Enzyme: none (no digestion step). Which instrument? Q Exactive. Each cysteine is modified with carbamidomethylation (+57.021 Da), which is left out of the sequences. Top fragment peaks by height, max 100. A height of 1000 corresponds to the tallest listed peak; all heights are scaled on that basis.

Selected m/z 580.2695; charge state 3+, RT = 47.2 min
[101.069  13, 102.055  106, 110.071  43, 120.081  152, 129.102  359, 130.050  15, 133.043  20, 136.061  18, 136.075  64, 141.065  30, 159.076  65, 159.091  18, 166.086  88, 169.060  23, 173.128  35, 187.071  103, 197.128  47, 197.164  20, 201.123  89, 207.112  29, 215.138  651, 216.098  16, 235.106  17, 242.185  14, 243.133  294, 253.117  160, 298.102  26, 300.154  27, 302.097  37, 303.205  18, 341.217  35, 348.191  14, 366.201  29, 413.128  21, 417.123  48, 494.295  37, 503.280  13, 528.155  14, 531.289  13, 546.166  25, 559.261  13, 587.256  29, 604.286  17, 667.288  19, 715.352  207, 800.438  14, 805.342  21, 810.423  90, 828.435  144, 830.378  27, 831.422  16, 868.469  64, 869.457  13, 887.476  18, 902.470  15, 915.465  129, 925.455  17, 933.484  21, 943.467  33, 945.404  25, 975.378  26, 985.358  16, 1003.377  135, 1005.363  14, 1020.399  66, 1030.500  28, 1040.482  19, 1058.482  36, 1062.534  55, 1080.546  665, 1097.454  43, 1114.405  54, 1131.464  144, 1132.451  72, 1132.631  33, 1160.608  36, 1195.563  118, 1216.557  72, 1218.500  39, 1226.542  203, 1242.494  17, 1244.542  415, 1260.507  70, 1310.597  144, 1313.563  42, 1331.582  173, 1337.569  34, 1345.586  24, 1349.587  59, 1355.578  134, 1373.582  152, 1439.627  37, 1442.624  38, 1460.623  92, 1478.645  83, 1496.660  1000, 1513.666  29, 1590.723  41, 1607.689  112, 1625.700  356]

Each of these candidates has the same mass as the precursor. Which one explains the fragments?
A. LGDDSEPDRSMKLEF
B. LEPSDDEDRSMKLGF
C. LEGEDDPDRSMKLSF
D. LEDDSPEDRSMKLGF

C. Matched b and y ion counts: 3 for A, 4 for B, 14 for C and 4 for D.

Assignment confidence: 99%
Annotation:
102.055,immonium E
120.081,immonium F
159.076,internal EG-CO
166.086,y1
169.060,internal EG-H2O
173.128,internal LS-CO
187.071,internal EG
201.123,internal LS
215.138,a2
235.106,y2-H2O
242.185,internal KL
243.133,b2
253.117,y2
300.154,b3
302.097,internal GED
348.191,y3-H2O
366.201,y3
417.123,internal GEDD
494.295,y4
587.256,internal PDRSM
715.352,internal PDRSMK
868.469,y7
1062.534,y9-H2O
1080.546,y9
1195.563,y10
1310.597,y11
1355.578,b12-H2O
1373.582,b12
1439.627,y12
1478.645,y13-H2O
1496.660,y13
1607.689,y14-H2O
1625.700,y14